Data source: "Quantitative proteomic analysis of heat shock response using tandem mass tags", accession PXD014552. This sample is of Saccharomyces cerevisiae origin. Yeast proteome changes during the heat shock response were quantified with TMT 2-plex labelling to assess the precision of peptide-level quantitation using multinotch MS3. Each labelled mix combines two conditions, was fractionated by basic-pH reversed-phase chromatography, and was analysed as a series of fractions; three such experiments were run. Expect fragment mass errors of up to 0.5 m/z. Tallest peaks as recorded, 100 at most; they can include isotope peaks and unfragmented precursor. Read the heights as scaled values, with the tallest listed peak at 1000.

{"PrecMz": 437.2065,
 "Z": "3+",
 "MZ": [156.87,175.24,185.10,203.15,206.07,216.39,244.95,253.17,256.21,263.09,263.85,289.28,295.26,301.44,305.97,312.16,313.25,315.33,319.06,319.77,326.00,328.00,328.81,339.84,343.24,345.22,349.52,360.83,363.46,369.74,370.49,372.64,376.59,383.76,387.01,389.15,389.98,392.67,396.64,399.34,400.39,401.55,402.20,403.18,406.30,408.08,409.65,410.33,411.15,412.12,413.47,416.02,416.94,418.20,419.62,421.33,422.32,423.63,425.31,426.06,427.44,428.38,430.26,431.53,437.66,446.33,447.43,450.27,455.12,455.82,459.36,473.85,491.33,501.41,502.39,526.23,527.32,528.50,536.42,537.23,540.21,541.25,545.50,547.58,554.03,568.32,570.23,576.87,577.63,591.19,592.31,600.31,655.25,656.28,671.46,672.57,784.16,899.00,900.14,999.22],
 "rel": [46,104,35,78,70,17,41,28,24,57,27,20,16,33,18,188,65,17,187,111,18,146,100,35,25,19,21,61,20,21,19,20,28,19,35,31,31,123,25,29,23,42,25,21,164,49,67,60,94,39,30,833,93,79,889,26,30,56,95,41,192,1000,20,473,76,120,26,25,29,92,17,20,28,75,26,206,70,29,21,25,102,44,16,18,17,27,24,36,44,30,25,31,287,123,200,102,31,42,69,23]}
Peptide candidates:
1. (tmt)-YM(ox)DEDVHR | 99%
Formula: C52[13C]4H85N14[15N]O19S; Error: +0.4 ppm; Matched intensity: 18%; Bonds covered: 4 of 7; Order taken from the database: Y1-M2, D3-E4, H7-R8
Fragment ions:
mz,ion
312.16,y2
392.67,b4²⁺
411.15,y3
431.53,p-H2O³⁺
526.23,y4
527.32,y4+i
540.21,b2
541.25,b2+i
655.25,y5 or b3